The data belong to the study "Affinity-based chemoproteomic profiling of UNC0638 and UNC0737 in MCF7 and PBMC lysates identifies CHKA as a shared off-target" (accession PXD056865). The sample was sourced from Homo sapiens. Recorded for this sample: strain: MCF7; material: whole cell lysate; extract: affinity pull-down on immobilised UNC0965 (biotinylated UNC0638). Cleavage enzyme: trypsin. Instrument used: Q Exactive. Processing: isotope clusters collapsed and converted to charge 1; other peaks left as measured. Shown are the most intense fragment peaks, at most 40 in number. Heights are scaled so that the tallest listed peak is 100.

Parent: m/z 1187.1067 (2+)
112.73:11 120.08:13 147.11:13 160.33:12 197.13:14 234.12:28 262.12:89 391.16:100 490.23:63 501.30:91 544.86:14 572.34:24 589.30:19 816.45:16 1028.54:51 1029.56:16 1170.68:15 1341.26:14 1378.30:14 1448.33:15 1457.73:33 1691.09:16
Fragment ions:
| m/z | ion |
|---|---|
| 120.08 | imm(F) |
| 147.11 | y(1) |
| 197.13 | int. PV |
| 234.12 | a(2) |
| 262.12 | b(2) |
| 391.16 | b(3) |
| 490.23 | b(4) |
| 501.30 | y(5) |
| 572.34 | y(6) |
| 589.30 | b(5) |
| 816.45 | y(8) |
| 1028.54 | y(10) |
| 1457.73 | y(14) |
Assignment: NFEVVDLVDVNTPDLMAPVSAK
Reliability: 0.90
PTMs: none
Elemental formula: C105H169N25O35S
Precursor mass error: +2.3 ppm
Matched intensity: 81%
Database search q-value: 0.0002
From protein: Thioredoxin-interacting protein (TXNIP, Q9H3M7)
Position in protein: 142-163
Measured neutral mass: 2372.199 Da
Residues whose order the peaks leave open: N1-F2, D6-V8, D9-T12, P13-D14, L15-M16, P18-A21